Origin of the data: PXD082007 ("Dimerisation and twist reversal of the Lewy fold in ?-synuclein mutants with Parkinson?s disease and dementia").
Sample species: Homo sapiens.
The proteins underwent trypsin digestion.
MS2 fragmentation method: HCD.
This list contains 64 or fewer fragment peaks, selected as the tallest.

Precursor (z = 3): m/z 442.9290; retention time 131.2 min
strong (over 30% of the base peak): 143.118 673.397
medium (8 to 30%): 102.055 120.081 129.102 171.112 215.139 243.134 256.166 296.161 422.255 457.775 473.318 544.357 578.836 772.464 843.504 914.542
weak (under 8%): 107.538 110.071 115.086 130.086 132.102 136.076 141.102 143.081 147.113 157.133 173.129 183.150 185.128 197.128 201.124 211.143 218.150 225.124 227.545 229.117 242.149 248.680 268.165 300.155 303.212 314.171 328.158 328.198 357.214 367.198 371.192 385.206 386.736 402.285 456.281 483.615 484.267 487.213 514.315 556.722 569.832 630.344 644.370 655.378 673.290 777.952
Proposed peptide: GLELAAVEAAVRK - high
Explained intensity: 84% | Bonds covered: 11 of 12 | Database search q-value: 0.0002 | Protein: Spectrin beta chain, non-erythrocytic 2 (SPTBN2, O15020) | Position in protein: 454-466 | Peptide ends: one end was not made by the enzyme | Order taken from the database: G1-L2
Annotated peaks: 147.113 [y1]; 303.212 [y2]; 402.285 [y3]; 473.318 [y4]; 544.357 [y5]; 673.397 [y6]; 772.464 [y7]; 386.736 [y7++]; 843.504 [y8]; 422.255 [y8++]; 914.542 [y9]; 457.775 [y9++]; 514.315 [y10++]; 578.836 [y11++]; 171.112 [b2]; 300.155 [b3]; 129.102 [y1-H2O]; 130.086 [y1-NH3]; 328.198 [y6-H2O++]; 569.832 [y11-H2O++]; 143.118 [a2]; 115.086 [int(AA-CO)]; 143.081 [int(AA)]; 157.133 [int(LA-CO)]; 185.128 [int(LA)]; 201.124 [int(VE-CO)]; 215.139 [int(LE-CO)]; 225.124 [int(LE-H2O)]; 229.117 [int(VE)]; 242.149 [int(AAV)]; 243.134 [int(LE)]; 256.166 [int(LAA)]; 296.161 [int(ELA-H2O)]; 314.171 [int(ELA)]; 371.192 [int(AAVE)]; 385.206 [int(ELAA)]; 102.055 [imm. E]